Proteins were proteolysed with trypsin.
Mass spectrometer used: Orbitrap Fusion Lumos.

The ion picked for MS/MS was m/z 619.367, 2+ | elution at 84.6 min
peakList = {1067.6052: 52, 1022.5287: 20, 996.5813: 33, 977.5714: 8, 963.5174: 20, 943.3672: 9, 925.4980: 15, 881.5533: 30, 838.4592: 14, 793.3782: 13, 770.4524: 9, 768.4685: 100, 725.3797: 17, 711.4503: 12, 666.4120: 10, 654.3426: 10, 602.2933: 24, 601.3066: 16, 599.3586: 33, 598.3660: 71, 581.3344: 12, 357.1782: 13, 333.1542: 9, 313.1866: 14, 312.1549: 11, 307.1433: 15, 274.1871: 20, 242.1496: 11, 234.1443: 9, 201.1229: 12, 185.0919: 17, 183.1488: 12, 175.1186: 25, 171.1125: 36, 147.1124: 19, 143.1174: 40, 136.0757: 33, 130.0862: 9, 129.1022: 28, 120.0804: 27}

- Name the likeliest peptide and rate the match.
  1) AVAN[Deamidated]LGLPINVR, probability 99%

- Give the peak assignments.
  175.1186 -> y1; 274.1871 -> y2; 598.3660 -> y5; 711.4503 -> y6; 768.4685 -> y7; 881.5533 -> y8; 996.5813 -> y9; 171.1125 -> b2; 242.1496 -> b3; 357.1782 -> b4; 581.3344 -> y5-NH3; 143.1174 -> a2

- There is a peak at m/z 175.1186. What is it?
  m/z 175.1186 = y1; the last residue (R), charge 1+.

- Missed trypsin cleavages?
  No missed cleavages.

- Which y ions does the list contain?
  y1, y2, y5, y6, y7, y8 and y9.

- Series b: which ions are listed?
  b2, b3 and b4.